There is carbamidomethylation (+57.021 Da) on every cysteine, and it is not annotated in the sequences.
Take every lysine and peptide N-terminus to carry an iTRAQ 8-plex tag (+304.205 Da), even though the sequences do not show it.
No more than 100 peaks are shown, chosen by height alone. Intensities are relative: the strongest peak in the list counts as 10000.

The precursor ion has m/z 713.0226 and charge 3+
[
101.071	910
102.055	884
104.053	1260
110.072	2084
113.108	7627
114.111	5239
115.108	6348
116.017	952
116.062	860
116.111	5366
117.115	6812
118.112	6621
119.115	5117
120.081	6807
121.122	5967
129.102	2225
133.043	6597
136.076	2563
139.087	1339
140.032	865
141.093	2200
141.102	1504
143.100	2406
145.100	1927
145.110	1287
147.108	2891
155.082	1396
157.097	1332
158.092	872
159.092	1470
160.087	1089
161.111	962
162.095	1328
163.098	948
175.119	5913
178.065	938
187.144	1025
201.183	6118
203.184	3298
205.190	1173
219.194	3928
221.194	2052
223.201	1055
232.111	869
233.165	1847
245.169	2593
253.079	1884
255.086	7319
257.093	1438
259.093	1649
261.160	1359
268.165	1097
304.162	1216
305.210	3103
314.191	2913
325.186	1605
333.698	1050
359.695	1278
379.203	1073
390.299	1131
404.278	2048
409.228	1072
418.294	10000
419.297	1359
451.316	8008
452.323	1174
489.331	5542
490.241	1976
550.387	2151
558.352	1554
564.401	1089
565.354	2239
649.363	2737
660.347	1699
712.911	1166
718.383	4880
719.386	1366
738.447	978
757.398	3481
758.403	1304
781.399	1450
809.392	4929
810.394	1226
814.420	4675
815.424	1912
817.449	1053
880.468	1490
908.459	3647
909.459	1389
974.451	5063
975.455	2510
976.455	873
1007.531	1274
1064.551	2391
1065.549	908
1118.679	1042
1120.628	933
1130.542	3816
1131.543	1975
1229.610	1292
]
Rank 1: LACCVVGVCGPGLWER
ID confidence: 0.99
Other possibilities: none in contention
Formula: C85[13C]7H149N26[15N]O25S3; Theoretical neutral mass: 2136.0585 Da; Taxon: Homo sapiens; Precursor neutral mass: 2136.046 Da; Order not fixed by the main ion series: G12-L13
Ion assignments: 102.055 [Imm-E]; 113.108 [reporter ion]; 114.111 [reporter ion]; 115.108 [reporter ion]; 116.111 [reporter ion]; 117.115 [reporter ion]; 118.112 [reporter ion]; 119.115 [reporter ion]; 121.122 [reporter ion]; 133.043 [Imm-C(cam)]; 158.092 [y1-NH3]; 159.092 [Imm-W]; 175.119 [y1]; 268.165 [int. PGL]; 304.162 [y2]; 305.210 [tag ion]; 325.186 [int. GPGL]; 379.203 [y6²⁺]; 390.299 [a1]; 418.294 [b1]; 419.297 [b1 M+1]; 489.331 [b2]; 490.241 [y3]; 649.363 [b3]; 660.347 [y5]; 757.398 [y6]; 758.403 [y6 M+1]; 781.399 [a4]; 809.392 [b4]; 810.394 [b4 M+1]; 814.420 [y7]; 815.424 [y7 M+1]; 880.468 [a5]; 908.459 [b5]; 909.459 [b5 M+1]; 974.451 [y8]; 975.455 [y8 M+1]; 976.455 [y8 M+2]; 1007.531 [b6]; 1064.551 [b7]; 1065.549 [b7 M+1]; 1130.542 [y10]; 1131.543 [y10 M+1]; 1229.610 [y11]

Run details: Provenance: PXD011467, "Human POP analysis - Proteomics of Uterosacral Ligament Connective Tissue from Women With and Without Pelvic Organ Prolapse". The origin of the sample is Homo sapiens. Sample conditions: material: uterosacral ligament connective tissue. Peptides were produced with trypsin as the protease. Source instrument: Q Exactive.